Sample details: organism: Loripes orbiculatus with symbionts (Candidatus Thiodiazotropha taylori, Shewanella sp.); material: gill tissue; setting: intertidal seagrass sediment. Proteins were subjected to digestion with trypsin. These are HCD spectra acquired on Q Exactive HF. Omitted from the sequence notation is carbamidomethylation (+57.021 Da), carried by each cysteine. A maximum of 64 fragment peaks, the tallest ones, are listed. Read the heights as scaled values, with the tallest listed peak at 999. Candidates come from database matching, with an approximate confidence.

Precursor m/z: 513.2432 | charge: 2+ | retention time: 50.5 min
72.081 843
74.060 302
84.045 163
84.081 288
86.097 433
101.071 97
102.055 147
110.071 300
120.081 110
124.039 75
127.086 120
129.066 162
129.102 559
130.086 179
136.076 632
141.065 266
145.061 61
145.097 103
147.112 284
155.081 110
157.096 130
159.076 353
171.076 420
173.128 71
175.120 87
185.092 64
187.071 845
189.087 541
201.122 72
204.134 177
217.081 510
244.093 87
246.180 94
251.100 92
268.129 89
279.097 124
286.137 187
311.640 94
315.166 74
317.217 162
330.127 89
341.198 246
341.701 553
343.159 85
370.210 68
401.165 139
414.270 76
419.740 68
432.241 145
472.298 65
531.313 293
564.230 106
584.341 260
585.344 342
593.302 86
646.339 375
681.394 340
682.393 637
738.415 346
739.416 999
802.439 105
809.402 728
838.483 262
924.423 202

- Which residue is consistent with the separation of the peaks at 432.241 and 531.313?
  The gap comes to 99.072. The residue that fits is valine (V), residue mass 99.068.

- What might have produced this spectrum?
  TDYDVDAVK
Conf.: secure

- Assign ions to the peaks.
  72.081: imm. V; 74.060: a1; 84.081: imm. K-NH3; 129.102: y1-H2O; 130.086: y1-NH3; 136.076: imm. Y; 147.112: y1; 189.087: a2; 217.081: b2; 246.180: y2; 286.137: VDA internal; 317.217: y3; 330.127: DVD internal; 401.165: DVDA internal; 432.241: y4; 531.313: y5; 646.339: y6; 809.402: y7; 924.423: y8

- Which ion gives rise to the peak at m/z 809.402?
  m/z 809.402: y7, the last 7 residues (YDVDAVK), charge 1+.